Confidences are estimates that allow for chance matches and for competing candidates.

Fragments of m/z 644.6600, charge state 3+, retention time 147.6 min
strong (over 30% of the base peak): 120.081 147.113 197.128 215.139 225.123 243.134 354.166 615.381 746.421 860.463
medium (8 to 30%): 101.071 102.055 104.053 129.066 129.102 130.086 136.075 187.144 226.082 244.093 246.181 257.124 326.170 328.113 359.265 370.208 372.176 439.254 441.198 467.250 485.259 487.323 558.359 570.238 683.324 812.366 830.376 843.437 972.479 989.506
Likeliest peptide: EIELEDTLENMGAQLVK
Confidence: 99%
Mods: none
Monoisotopic mass: 1930.9558 Da
Mass error: +1.2 ppm
Backbone bonds with an ion: 13 of 16
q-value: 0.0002
Residues whose order the peaks leave open: E1-I2, E5-T7
Fragment assignments: Imm-Q = 101.071; a1 = 102.055; Imm-M = 104.053; int. GA = 129.066; y1-H2O = 129.102; y1-NH3 = 130.086; y1 = 147.113; a2 = 215.139; b2-H2O = 225.123; int. EN-H2O = 226.082; b2 = 243.134; int. EN = 244.093; y2 = 246.181; int. GAQ = 257.124; b3-H2O = 354.166; y3 = 359.265; int. GAQL = 370.208; b3 = 372.176; b4-H2O = 467.250; b4 = 485.259; y4 = 487.323; y5 = 558.359; y6 = 615.381; y7 = 746.421; b7-H2O = 812.366; b7 = 830.376; y8-NH3 = 843.437; y8 = 860.463; y9-NH3 = 972.479; y9 = 989.506

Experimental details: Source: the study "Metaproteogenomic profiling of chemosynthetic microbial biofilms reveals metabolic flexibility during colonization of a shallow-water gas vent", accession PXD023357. The sample: organism: microbial mat metagenome (Epsilon- and Gammaproteobacteria); material: filamentous microbial biofilm; setting: shallow-water marine gas vent, about 3 m depth; extract: total protein, Laemmli buffer and urea, in-gel trypsin digest; method: label-free nanoLC-MS/MS, C18, Q Exactive HF, data-dependent acquisition. Digestion enzyme: trypsin.